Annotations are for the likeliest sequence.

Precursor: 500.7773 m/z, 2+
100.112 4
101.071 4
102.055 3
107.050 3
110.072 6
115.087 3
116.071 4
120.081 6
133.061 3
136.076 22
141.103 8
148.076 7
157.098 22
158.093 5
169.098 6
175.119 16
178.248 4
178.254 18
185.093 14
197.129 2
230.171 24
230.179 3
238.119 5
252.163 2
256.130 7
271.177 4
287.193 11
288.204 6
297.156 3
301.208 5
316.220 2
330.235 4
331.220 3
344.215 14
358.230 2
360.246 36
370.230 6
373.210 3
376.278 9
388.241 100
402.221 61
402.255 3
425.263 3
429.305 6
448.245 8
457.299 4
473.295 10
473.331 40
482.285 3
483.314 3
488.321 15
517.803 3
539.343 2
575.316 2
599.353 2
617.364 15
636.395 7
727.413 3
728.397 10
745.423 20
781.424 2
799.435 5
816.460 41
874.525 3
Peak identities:
y1 +R 175.119
y2 +L 288.204
y4 +SL 488.321
y5 +E 617.364
y6 +Q 745.423
y7 +A 816.460
b2 +SP 185.093
b3 +A 256.130
y1-NH3 158.093
y2-NH3 271.177
y5-H2O 599.353
y6-H2O 727.413
y6-NH3 728.397
y7-NH3 799.435
b3-H2O 238.119
a2 157.098
internal PAQ 297.156
immonium Q 101.071
immonium E 102.055
Best match: SPAQESLLR - firm, 99%
Mods: none; Molecular formula: C42H73N13O15; Matched intensity: 30%; Bonds covered: 6 of 8; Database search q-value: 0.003; Protein match: Cobyrinate a,c-diamide synthase (cbiA, B8G244); Position in protein: 157-165; Organism: Desulfitobacterium hafniense; Stretches of unproven order: S1-P2, S6-L7

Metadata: Origin (species): Desulfitobacterium hafniense DCB-2. Conditions of this sample: strain: DCB-2; material: cells; extract: OFF-Gel peptide fraction; fraction: 06. The digest was prepared with trypsin. The instrument in this experiment was Orbitrap Fusion Lumos; ions were fragmented by HCD.